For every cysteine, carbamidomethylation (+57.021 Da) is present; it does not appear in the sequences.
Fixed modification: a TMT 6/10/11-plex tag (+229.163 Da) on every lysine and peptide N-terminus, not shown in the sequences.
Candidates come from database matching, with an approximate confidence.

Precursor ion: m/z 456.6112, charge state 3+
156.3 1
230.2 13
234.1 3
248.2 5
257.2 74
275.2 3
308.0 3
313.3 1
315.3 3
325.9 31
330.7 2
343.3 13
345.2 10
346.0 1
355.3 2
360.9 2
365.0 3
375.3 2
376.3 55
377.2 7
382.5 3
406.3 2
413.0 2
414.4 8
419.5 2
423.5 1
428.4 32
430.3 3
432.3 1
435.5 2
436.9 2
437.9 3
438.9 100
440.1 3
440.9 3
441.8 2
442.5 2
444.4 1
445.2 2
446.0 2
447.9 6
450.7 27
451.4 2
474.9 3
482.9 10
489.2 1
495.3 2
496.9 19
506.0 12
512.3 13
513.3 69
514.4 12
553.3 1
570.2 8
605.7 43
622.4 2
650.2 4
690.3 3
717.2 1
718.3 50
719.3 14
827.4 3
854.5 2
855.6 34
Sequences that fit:
1. DLFLHHK - probable, 95%
Modified residues: only the fixed ones
Precursor error: -0.7 ppm
Cleavages seen: 5 of 6
Annotation:
- y2++, 257.2
- y2, 513.3
- y1, 376.3
- b4, 718.3
- b5, 855.6
- b5++, 428.4
- y3++, 325.9
- prec-H2O+++, 450.7
- b6++, 496.9
- b4 13C, 719.3
- y6++, 512.3
- y2 13C, 514.4
- b1, 345.2
- y1 13C, 377.2
- y3, 650.2
- y4++, 382.5
- a2, 430.3

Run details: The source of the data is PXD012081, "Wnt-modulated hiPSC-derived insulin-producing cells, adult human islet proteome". Organism(s): Homo sapiens. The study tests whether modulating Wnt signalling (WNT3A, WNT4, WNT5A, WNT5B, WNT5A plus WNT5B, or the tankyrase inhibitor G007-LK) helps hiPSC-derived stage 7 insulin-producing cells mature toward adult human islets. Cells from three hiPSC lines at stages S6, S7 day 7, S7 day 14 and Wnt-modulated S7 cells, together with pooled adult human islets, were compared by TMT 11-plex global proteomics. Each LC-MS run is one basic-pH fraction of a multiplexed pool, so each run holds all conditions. Sample details: run type: fraction series; material: hiPSC-derived pancreatic endocrine cells and adult pancreatic islets (mixed in TMT pool); extract: basic pH reversed-phase peptide fraction. Proteolysis was carried out with trypsin. The peptide ions were fragmented by CID; the mass spectrometer was Orbitrap Fusion. MS2 resolution: low (0.5 m/z tolerance).